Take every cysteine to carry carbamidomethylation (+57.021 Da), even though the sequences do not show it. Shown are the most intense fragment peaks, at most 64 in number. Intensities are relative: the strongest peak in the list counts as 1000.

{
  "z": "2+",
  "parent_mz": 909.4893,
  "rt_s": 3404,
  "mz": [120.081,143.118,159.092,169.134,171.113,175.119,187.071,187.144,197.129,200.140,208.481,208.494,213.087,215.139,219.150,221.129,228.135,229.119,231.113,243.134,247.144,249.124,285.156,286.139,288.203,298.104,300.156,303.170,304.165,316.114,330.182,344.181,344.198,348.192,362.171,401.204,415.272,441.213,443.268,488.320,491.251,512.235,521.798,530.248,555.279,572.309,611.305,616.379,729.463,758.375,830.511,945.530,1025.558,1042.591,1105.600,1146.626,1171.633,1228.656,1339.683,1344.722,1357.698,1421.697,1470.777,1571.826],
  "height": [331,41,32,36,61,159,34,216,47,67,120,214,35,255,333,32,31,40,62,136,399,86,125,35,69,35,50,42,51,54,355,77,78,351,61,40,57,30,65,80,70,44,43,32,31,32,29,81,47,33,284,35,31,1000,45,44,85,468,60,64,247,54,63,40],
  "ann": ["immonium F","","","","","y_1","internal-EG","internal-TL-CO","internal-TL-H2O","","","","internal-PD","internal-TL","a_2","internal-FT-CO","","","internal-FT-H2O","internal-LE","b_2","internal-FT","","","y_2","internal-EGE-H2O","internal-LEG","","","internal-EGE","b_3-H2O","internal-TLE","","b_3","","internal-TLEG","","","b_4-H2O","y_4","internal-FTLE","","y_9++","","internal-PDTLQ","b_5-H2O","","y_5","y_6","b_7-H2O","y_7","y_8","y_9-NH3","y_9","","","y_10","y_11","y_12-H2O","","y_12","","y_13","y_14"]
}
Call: VFTLEGEPDTLQSILR
Assignment confidence: 0.99
Modifications: none; Chemical formula: C81H132N20O27; Explained intensity: 81%; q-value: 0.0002; Measured neutral mass: 1816.964 Da; Residues whose order the peaks leave open: V1-F2, S13-I14

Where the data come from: Taxon: Macrostomum lignano. Digestion: trypsin. Instrument used: Q Exactive. Fragmentation used: HCD.